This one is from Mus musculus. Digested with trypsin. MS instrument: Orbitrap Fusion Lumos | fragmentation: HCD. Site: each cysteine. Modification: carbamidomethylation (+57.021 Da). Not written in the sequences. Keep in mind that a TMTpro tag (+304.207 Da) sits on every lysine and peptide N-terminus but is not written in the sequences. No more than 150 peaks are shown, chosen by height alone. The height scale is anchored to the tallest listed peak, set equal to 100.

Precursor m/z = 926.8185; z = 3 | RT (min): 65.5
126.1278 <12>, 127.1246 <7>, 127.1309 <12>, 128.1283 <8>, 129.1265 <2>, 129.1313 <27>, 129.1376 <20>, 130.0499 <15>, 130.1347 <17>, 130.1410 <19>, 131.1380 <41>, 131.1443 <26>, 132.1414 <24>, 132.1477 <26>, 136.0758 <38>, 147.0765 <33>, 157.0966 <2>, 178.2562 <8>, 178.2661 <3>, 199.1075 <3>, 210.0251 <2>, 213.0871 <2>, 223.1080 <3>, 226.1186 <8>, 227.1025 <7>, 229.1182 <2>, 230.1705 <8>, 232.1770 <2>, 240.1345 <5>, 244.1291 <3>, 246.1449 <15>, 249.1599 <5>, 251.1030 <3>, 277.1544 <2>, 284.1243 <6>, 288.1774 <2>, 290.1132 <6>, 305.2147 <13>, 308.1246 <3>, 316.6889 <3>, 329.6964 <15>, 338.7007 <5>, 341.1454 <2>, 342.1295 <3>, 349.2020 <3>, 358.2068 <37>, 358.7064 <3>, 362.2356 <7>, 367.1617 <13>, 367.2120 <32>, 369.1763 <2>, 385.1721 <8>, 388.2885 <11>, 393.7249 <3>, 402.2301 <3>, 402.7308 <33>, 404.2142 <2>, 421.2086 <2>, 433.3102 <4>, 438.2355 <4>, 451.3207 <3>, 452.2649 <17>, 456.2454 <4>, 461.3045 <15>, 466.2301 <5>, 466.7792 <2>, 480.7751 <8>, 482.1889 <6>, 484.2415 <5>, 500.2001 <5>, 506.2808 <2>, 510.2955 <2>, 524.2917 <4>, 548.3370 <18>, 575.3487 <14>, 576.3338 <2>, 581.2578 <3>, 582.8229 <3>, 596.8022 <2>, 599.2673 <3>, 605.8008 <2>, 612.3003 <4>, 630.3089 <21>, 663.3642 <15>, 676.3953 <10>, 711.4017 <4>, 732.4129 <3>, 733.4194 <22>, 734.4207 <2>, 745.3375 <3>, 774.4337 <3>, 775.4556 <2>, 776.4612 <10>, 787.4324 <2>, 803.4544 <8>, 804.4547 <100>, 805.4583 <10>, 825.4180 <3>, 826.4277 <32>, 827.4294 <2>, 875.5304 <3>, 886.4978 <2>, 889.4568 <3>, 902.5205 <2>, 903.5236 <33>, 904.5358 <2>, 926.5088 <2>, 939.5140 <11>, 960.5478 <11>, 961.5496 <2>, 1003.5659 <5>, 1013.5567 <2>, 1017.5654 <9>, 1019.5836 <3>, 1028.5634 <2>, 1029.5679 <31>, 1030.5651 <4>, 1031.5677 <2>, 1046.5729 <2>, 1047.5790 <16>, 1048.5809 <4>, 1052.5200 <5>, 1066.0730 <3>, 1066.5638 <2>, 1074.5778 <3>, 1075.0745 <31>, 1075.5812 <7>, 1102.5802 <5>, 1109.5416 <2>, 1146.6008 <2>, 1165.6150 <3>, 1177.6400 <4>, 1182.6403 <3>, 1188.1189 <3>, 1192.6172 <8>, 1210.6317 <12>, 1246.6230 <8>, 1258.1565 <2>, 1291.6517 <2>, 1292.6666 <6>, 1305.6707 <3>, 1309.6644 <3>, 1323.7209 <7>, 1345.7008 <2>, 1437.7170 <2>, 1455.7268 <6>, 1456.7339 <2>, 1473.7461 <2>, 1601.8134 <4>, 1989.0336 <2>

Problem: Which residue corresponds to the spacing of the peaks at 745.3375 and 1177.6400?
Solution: Difference 432.3025, in line with lysine (K) with a TMTpro tag (residue mass 432.3021).

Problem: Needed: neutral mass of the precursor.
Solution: First m/z − 1.00728, then × 3: 2777.434 Da.

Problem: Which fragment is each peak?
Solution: 147.0765 is y(1); 246.1449 is y(2); 404.2142 is y(4); 630.3089 is y(6); 745.3375 is y(7); 1177.6400 is y(8); 1292.6666 is y(9); 1455.7268 is y(10); 362.2356 is b(1); 461.3045 is b(2); 575.3487 is b(3); 676.3953 is b(4); 733.4194 is b(5); 804.4547 is b(6); 903.5236 is b(7); 960.5478 is b(8); 1047.5790 is b(9); 1210.6317 is b(10); 1323.7209 is b(11); 1601.8134 is b(13); 1017.5654 is b(14)^2; 1075.0745 is b(15)^2; 1188.1189 is b(17)^2; 229.1182 is y(2)-NH3; 612.3003 is y(6)-H2O; 1437.7170 is y(10)-H2O; 787.4324 is b(6)-NH3; 886.4978 is b(7)-NH3; 1029.5679 is b(9)-H2O; 1066.0730 is b(15)-H2O^2; 1258.1565 is b(19)-H2O^2; 433.3102 is a(2); 776.4612 is a(6); 875.5304 is a(7); 1019.5836 is a(9); 1182.6403 is a(10); 157.0966 is internal VG; 199.1075 is internal PE-CO; 213.0871 is internal DP; 223.1080 is internal SY-CO; 226.1186 is internal VGS-H2O; 227.1025 is internal PE; 244.1291 is internal VGS; 249.1599 is internal YI-CO; 251.1030 is internal SY; 277.1544 is internal YI; 284.1243 is internal PEG; 290.1132 is internal GSY-H2O; 308.1246 is internal GSY; 342.1295 is internal DPE; 385.1721 is internal PEGT; 421.2086 is internal GSYI; 484.2415 is internal PEGTV; 548.3370 is internal DK; 663.3642 is internal DKD; 711.4017 is internal YDK; 774.4337 is internal KDPE; 826.4277 is internal YDKD; 136.0758 is Y immonium; 305.2147 is whole tag; 126.1278 is tag reporter; 127.1246 is tag reporter; 127.1309 is tag reporter; 128.1283 is tag reporter; 129.1265 is tag reporter; 129.1313 is tag reporter; 129.1376 is tag reporter; 130.1347 is tag reporter; 130.1410 is tag reporter; 131.1380 is tag reporter; 131.1443 is tag reporter; 132.1414 is tag reporter; 132.1477 is tag reporter; 734.4207 is b(5) 13C; 805.4583 is b(6) 13C; 827.4294 is internal YDKD 13C; 961.5496 is b(8) 13C; 1030.5651 is b(9)-H2O 13C; 1031.5677 is b(9)-H2O 13C2; 1048.5809 is b(9) 13C; 1075.5812 is b(15)^2 13C; 1456.7339 is y(10) 13C

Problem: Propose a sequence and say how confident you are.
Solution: GVNTGAVGSYIYDKDPEGTVQ
Confidence: 0.99